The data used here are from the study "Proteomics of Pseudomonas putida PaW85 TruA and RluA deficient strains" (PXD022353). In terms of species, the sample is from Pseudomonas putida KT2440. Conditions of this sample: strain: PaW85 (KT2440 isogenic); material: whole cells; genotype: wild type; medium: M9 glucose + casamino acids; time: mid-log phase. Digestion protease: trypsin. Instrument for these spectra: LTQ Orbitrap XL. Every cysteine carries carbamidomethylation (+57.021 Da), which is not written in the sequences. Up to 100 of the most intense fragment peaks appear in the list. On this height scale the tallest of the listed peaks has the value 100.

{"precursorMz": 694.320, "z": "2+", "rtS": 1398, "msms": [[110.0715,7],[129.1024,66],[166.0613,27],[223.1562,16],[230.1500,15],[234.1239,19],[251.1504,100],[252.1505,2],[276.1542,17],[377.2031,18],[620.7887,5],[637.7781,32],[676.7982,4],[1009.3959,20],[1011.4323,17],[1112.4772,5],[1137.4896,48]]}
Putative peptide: LHKDADESDTKE
ID confidence: confident
Next best: nothing close
PTMs: none | Molecular formula: C56H90N16O25 | Calculated mass: 1386.6263 Da | Bond coverage: 6 of 11 | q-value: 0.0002 | From protein: Ribosome-binding factor A (rbfA, Q88DV8) | Residues: 121-132 | Organism: Pseudomonas putida | Stretches of unproven order: D4-D9
Matched peaks:
y2	276.1542
y3	377.2031
y9	1009.3959
y10	1137.4896
y11++	637.7781
b2	251.1504
b9	1011.4323
b10	1112.4772
b11++	620.7887
a2	223.1562
int(TK)	230.1500
H immonium	110.0715